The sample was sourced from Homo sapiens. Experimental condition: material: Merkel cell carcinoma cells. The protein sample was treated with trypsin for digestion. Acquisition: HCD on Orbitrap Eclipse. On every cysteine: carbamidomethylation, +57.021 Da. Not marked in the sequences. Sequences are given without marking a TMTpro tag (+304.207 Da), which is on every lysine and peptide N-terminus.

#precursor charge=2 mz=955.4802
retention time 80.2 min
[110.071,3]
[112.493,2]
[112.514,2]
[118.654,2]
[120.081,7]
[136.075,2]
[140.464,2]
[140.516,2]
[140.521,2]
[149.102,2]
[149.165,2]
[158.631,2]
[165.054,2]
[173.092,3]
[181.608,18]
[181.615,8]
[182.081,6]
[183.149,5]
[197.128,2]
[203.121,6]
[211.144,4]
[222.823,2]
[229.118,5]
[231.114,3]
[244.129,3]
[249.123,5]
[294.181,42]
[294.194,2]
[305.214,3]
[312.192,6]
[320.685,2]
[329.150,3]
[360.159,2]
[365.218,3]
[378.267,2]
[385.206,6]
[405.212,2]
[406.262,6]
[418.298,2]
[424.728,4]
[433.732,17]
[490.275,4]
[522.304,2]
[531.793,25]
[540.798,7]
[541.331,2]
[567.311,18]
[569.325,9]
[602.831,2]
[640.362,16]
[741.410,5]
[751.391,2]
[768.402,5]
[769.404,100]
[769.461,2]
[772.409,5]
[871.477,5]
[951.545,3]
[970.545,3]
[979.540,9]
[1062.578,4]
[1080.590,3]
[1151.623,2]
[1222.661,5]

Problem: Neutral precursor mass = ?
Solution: A neutral mass of 1908.946 Da follows from (m/z − 1.00728) × 2.

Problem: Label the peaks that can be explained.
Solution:
  182.08 y1
  329.15 y2
  406.26 b1
  569.33 b2
  640.36 b3
  769.40 b4
  979.54 b6
  1080.59 b7
  1151.62 b8
  1222.66 b9
  751.39 b4-H2O
  1062.58 b7-H2O
  378.27 a1
  541.33 a2
  741.41 a4
  951.55 a6
  173.09 int TA
  183.15 int PL-CO
  203.12 int MV-CO
  211.14 int PL
  229.12 int VE
  231.11 int MV
  244.13 int TAA
  294.18 int PLT-H2O
  312.19 int PLT
  360.16 int MVE
  120.08 Imm-F
  136.08 Imm-Y
  305.21 tag ion

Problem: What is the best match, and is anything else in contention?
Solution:
#1 TYAEPLTAAMVEFY	firm

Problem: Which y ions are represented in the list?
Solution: y1 and y2.

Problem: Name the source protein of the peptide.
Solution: Cytoplasmic dynein 1 heavy chain 1 (DYNC1H1, Q14204), residues 2764 to 2777.

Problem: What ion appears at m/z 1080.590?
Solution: Peak m/z 1080.590 -> b7: the first 7 residues (TYAEPLT), charge 1+.

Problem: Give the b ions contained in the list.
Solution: b1, b2, b3, b4, b6, b7, b8 and b9.